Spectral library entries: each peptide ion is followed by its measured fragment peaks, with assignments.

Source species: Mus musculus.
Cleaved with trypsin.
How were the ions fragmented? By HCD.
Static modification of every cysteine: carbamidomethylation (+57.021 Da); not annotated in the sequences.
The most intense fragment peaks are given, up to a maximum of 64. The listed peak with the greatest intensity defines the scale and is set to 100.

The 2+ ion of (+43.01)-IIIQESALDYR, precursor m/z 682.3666
```text
103.0758 <35>
120.0812 <4>
129.1025 <41> (a1)
133.0860 <4>
136.0759 <46> (imm. Y)
140.1072 <5>
147.1017 <13>
154.1228 <64>
157.0974 <51> (b1)
157.1338 <17>
170.1174 <5>
171.1414 <4>
171.1494 <100>
175.1196 <16> (y1)
185.1650 <4>
197.1289 <4>
199.1810 <19> (int. II-CO)
215.1393 <27>
225.1233 <4>
225.4251 <10>
227.1755 <10> (int. II)
242.1497 <10> (int. IQ)
242.1866 <4> (a2)
243.1340 <16>
246.1561 <12>
249.1602 <5>
258.1086 <4> (int. QE)
270.1813 <64> (b2)
277.1555 <4>
293.2224 <10>
307.2380 <11>
308.2215 <5>
309.2171 <9>
310.2488 <5>
323.2332 <13>
324.2649 <10>
325.2490 <39>
327.2285 <4>
338.1825 <91> (y2)
340.2602 <4>
341.2433 <22>
342.2750 <17>
383.2646 <11> (b3)
406.1961 <4>
453.2085 <9> (y3)
474.2658 <4>
495.3554 <5>
495.3911 <24>
509.4059 <4>
566.2966 <4> (y4)
573.3358 <15>
637.3320 <4> (y5)
724.3636 <26> (y6)
759.4138 <20>
835.3962 <5> (y7-H2O)
846.4479 <58>
853.4061 <32> (y7)
959.5333 <22>
963.4547 <3> (y8-H2O)
964.4424 <15> (y8-NH3)
981.4626 <38> (y8)
1094.5533 <36> (y9)
1122.5973 <12>
1207.6329 <11> (y10)
```
Certainty: 85%

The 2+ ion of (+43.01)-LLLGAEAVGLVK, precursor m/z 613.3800
```text
129.1025 <37> (a1)
133.0861 <24>
140.1069 <12>
142.0864 <6>
147.1126 <7> (y1)
153.1387 <4>
154.1228 <75>
157.0973 <75> (b1)
157.1337 <22>
170.1177 <21>
171.1493 <100>
172.1334 <7>
177.1122 <8>
199.1442 <20>
199.1805 <12> (int. LL-CO)
227.1756 <12> (int. LL)
228.1232 <8>
237.1599 <7>
242.1866 <9> (a2)
245.1500 <6>
246.1814 <7> (y2)
254.1864 <6>
255.1697 <7>
256.1546 <4>
270.1815 <80> (b2)
284.1845 <14>
295.2022 <8>
301.2124 <13>
305.2231 <7>
306.2065 <6>
309.2177 <6>
313.2122 <7>
323.2327 <14>
324.2165 <5>
327.2263 <9>
329.1460 <7> (int. GAEA)
341.2197 <3> (int. AVGL)
341.2423 <16>
359.2655 <5> (y3)
383.2658 <11> (b3)
399.1588 <8>
408.2572 <4>
408.3071 <11>
416.2870 <24> (y4)
426.2310 <9>
426.2657 <15>
426.2973 <8>
428.2156 <8>
437.3010 <6>
440.2857 <12> (b4)
454.3280 <14>
485.2353 <5>
515.3567 <9> (y5)
541.2991 <4>
570.3259 <6>
580.3084 <4>
586.3920 <15> (y6)
598.3193 <10>
711.4036 <3> (b7)
715.4346 <12> (y7)
786.4711 <10> (y8)
843.4938 <79> (y9)
956.5784 <33> (y10)
1069.6608 <8> (y11)
```
Certainty: 90%

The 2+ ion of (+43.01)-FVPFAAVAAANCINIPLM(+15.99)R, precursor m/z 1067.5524
```text
100.4564 <9>
113.4086 <8>
120.0815 <8> (imm. F)
124.5861 <8>
157.1339 <9>
171.1502 <7>
182.0202 <8>
191.0823 <8> (b1)
217.1337 <10> (int. PF-CO)
226.3460 <13>
229.1206 <8>
245.1286 <14> (int. PF)
263.6944 <8>
316.1657 <54> (int. PFA)
341.2443 <11>
387.2022 <75> (b3)
468.2947 <61> (y4-CH4SO)
486.2707 <40> (int. PFAAV)
532.2913 <100> (y4)
540.3045 <10>
557.3096 <33> (int. PFAAVA)
605.3101 <9> (b5)
628.3423 <10>
676.3474 <14> (b6)
759.4135 <11> (y6)
846.4523 <11> (b8)
994.5709 <10>
1082.5730 <13> (y9-CH4SO)
1153.6194 <14> (y10-CH4SO)
1217.6151 <24> (y10)
1224.6530 <28> (y11-CH4SO)
1251.9594 <10>
1288.6542 <13> (y11)
1295.6918 <36> (y12-CH4SO)
1359.6841 <29> (y12)
```
Certainty: 90%